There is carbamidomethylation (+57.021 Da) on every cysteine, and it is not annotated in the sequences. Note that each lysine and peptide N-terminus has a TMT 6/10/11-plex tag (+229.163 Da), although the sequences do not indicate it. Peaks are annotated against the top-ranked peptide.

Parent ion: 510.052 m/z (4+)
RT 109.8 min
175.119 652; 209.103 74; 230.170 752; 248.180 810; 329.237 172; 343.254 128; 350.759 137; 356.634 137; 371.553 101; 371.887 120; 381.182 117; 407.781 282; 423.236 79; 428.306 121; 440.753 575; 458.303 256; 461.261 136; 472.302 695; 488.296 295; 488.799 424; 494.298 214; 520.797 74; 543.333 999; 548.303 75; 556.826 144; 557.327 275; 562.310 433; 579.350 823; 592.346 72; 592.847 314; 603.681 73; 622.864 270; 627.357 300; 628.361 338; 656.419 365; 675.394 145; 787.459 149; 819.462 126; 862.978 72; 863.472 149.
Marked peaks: 175.119 = y1, 440.753 = y7++, 343.254 = b1, 350.759 = b2++, 407.781 = b3++, 472.302 = b4++, 579.350 = b6++, 622.864 = b7++, 461.261 = y3-NH3, 562.310 = y4-NH3, 675.394 = y5-NH3, 863.472 = y7-NH3, 230.170 = whole tag
Proposed sequence: IKNEVDSTLTFRR
Reliability: 99%
Alternative assignments: none
Molecular formula: C84[13C]8H155N23[15N]2O26
Intensity explained: 45%
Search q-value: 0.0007
Organism: Homo sapiens
Neutral mass: 2036.179 Da
Residues whose order the peaks leave open: V5-D6, T8-R12

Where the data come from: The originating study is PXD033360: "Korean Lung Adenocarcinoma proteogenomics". The sample originates from Homo sapiens. Digest: trypsin. MS2 spectra: HCD, acquired on Q Exactive.